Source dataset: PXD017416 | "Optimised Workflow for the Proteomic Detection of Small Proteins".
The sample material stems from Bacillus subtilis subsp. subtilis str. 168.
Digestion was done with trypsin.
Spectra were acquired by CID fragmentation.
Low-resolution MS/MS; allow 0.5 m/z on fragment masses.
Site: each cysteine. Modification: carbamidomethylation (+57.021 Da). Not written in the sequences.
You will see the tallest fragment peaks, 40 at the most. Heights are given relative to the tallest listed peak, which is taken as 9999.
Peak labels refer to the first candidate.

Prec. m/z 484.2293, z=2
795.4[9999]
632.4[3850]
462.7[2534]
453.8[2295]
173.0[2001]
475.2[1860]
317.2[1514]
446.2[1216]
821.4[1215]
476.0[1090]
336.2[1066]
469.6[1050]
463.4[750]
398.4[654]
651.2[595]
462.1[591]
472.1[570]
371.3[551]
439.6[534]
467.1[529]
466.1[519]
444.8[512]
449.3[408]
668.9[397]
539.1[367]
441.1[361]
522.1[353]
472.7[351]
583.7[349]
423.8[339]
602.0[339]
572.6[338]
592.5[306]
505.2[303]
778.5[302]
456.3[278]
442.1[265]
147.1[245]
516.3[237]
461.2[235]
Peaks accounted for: 147.1 is y1 | 317.2 is y3 | 446.2 is y4 | 632.4 is y5 | 795.4 is y6 | 398.4 is y6++ | 173.0 is b1 | 336.2 is b2 | 522.1 is b3 | 651.2 is b4 | 821.4 is b6 | 778.5 is y6-NH3 | 475.2 is precursor-H2O++
Putative IDs:
1. (carb)-EYWEGLK (confidence 90%)
Theoretical neutral mass: 966.4447 Da
Bond coverage: 5 of 6
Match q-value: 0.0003
Protein match: Foldase protein PrsA (prsA, P24327)
Residues: 128-134
Organism: Bacillus subtilis
Measured neutral mass: 966.444 Da
Stretches of unproven order: G5-L6